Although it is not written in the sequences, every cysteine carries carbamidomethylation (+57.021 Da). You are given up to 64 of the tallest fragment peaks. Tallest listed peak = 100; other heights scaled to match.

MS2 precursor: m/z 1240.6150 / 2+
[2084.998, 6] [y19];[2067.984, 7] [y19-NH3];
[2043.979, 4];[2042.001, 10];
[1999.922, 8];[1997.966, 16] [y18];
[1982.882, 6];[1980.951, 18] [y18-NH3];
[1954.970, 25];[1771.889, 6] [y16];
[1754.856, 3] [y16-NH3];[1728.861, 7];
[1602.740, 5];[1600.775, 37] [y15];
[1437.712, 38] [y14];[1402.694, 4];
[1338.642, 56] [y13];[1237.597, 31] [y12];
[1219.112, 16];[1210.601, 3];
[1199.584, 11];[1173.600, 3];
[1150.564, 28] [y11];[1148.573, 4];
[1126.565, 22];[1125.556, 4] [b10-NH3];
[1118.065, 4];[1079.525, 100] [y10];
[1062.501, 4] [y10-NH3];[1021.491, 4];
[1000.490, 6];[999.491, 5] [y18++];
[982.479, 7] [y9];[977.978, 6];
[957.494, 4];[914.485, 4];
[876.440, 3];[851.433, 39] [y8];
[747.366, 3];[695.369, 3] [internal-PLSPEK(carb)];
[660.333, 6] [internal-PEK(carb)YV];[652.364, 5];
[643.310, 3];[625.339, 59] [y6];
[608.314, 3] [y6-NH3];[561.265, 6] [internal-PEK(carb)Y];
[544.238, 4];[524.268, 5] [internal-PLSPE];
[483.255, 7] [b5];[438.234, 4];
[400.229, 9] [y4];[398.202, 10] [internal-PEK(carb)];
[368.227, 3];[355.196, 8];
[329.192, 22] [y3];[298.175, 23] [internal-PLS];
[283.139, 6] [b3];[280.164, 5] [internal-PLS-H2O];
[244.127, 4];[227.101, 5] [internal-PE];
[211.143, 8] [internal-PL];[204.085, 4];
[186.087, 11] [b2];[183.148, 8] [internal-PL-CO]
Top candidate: GQPLSPEK(carb)YVTSAPMPEPQAPGR, 90%
Formula: C108H170N30O35S
Precursor mass error: -0.4 ppm
Explained intensity: 75%
Backbone bonds with an ion: 16 of 22
Organism: Homo sapiens
Observed mass: 2479.215 Da
Order taken from the database: G1-Q2, P6-E7, P16-E17, P18-Q19, P21-R23

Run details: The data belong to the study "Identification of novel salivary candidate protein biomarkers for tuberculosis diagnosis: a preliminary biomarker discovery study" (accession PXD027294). Sample from Homo sapiens. The sample: material: saliva. Digestion enzyme: trypsin. Spectra were acquired by HCD fragmentation; the instrument was Q Exactive.